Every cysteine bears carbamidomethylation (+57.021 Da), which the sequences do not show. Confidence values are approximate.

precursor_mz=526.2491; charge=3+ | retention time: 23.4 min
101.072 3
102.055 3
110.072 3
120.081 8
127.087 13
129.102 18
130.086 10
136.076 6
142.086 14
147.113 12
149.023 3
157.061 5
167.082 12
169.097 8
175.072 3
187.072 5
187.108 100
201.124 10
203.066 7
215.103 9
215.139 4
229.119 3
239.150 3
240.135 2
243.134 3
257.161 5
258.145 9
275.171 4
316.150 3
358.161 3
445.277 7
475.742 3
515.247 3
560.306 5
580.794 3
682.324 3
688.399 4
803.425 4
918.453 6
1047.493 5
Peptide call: DVSDIEDDKDGIQK [near certain]
Modified residues: none
Calculated mass: 1575.7264 Da
Precursor mass error: -0.6 ppm
Intensity explained: 74%
Cleavages seen: 10 of 13
From protein: Hexokinase-2 (Hk2, O08528)
Position in protein: 338-351
Organism: Mus musculus
Precursor neutral mass: 1575.725 Da
Fragment annotation:
101.072 3 imm(Q)
102.055 3 imm(E)
110.072 3 ?
120.081 8 ?
127.087 13 ?
129.102 18 y1-H2O
130.086 10 y1-NH3
136.076 6 ?
142.086 14 ?
147.113 12 y1
149.023 3 ?
157.061 5 ?
167.082 12 ?
169.097 8 ?
175.072 3 internal-SD-CO
187.072 5 ?
187.108 100 a2
201.124 10 internal-DI-CO
203.066 7 internal-SD
215.103 9 b2
215.139 4 internal-IE-CO
229.119 3 internal-DI
239.150 3 ?
240.135 2 ?
243.134 3 internal-IE
257.161 5 y2-H2O
258.145 9 y2-NH3
275.171 4 y2
316.150 3 internal-SDI
358.161 3 internal-DIE
445.277 7 y4
475.742 3 ?
515.247 3 y9-H2O^2+
560.306 5 y5
580.794 3 y10^2+
682.324 3 ?
688.399 4 y6
803.425 4 y7
918.453 6 y8
1047.493 5 y9

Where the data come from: The material is from Mus musculus. Sample conditions: fraction: SAX fraction pH 3. Cleavage enzyme: trypsin. These are HCD spectra.